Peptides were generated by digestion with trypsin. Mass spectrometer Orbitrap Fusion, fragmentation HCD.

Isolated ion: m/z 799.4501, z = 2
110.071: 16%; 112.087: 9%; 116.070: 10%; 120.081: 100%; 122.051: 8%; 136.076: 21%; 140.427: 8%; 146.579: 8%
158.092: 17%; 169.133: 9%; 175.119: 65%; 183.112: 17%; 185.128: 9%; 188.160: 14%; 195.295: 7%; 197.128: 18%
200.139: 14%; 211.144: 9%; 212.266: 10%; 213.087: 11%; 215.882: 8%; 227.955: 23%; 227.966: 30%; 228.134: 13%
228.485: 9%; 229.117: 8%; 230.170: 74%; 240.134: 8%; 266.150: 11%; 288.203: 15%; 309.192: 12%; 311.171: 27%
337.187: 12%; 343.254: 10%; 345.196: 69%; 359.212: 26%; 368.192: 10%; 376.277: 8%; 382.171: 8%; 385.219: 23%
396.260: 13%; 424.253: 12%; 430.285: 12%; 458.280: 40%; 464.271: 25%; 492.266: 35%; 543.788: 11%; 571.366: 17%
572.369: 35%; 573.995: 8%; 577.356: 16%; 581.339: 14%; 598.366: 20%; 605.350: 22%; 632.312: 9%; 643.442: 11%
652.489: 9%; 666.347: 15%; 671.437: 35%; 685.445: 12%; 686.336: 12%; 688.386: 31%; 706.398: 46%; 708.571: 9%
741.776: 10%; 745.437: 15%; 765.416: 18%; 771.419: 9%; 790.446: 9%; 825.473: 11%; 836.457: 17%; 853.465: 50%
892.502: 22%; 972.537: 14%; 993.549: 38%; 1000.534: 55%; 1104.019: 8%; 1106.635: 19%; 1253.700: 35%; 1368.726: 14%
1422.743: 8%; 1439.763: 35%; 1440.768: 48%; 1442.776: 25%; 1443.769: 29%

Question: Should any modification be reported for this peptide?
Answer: Yes, as follows: a TMT 6/10/11-plex tag on the N-terminus.

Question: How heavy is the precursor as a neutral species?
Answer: In daltons, 1596.886, from (m/z − 1.00728) × 2.

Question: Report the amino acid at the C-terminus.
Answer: Arginine, R.

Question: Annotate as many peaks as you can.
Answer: 175.12 y1 +R, 288.20 y2 +I, 598.37 y5 +PVN, 745.44 y6 +F, 892.50 y7 +F, 993.55 y8 +T, 1106.64 y9 +L, 1253.70 y10 +F, 345.20 b1 +[TMT6plex]-D, 492.27 b2 +F, 605.35 b3 +L, 706.40 b4 +T, 853.47 b5 +F, 1000.53 b6 +F, 158.09 y1-NH3, 385.22 y3-NH3, 581.34 y5-NH3, 688.39 b4-H2O, 464.27 a2, 577.36 a3, 825.47 a5, 972.54 a6, 790.45 precursor-H2O++, 169.13 internal PV-CO, 197.13 internal PV, 200.14 internal NI-CO, 228.13 internal NI, 311.17 internal PVN, 424.25 internal PVNI, 112.09 imm(R-NH3), 120.08 imm(F), 230.17 cleaved tag

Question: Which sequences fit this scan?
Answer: [TMT6plex]-DFLTFFPVNIR [99%]

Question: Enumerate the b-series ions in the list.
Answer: b1, b2, b3, b4, b5 and b6.